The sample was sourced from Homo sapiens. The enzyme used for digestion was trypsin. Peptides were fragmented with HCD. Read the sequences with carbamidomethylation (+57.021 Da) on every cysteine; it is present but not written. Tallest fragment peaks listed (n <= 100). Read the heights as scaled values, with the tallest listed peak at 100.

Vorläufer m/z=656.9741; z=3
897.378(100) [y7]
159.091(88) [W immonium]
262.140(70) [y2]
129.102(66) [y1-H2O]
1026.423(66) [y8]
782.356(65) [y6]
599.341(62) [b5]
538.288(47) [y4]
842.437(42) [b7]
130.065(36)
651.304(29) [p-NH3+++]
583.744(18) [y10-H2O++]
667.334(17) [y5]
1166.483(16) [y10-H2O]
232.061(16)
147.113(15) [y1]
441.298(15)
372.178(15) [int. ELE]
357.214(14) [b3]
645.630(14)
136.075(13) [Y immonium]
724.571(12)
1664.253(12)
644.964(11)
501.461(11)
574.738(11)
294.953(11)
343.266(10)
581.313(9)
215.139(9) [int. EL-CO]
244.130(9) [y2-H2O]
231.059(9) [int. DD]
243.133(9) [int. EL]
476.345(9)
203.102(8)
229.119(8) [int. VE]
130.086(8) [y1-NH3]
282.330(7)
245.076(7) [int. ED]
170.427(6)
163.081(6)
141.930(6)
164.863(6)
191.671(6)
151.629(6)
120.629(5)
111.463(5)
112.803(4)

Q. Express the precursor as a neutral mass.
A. 1967.900 Da, found by subtracting 1.00728 from the m/z and multiplying the difference by 3.

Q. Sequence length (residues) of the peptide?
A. It has 16 residues.

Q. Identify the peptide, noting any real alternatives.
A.
1. KVELEWGTEDDEYLDK [high, 99%]

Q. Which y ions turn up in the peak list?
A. y1, y2, y4, y5, y6, y7 and y8.